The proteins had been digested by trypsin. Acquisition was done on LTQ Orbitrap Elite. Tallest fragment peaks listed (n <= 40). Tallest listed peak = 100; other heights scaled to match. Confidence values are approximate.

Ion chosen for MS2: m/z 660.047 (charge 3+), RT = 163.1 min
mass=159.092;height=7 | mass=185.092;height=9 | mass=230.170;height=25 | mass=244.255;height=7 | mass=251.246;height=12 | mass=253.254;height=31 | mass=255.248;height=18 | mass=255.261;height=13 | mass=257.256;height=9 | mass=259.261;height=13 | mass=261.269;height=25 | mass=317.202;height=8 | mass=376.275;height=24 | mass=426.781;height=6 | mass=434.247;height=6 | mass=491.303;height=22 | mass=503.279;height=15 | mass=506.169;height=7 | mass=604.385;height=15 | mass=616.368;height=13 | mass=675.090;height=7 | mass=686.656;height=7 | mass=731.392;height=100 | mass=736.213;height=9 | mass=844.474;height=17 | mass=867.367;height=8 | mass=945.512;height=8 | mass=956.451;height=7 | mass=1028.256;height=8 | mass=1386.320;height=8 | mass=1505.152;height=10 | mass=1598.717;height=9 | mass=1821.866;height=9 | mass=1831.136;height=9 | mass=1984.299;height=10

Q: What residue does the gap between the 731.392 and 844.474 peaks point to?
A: The spacing comes out at 113.082. That corresponds to leucine or isoleucine (L/I), residue mass 113.084.

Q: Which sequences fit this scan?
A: (+229.16)-SWIDITTTQVLDK(+229.16) - high

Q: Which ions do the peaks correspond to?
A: 731.392 -> b4, 230.170 -> intact tag, 376.275 -> y1, 491.303 -> y2, 844.474 -> b5, 503.279 -> b2, 604.385 -> y3, 616.368 -> b3, 945.512 -> b6, 317.202 -> b1, 159.092 -> immonium W

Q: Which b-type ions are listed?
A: b1, b2, b3, b4, b5 and b6.

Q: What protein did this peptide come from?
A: Dynein heavy chain, axonemal (MGAL_10B022464, A0A8B6CV28), residues 716 to 728 (not unique: other genes encoding it, 1).

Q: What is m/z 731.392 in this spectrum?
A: The peak at m/z 731.392 comes from b4, that is, the first 4 residues (SWID), charge 1+.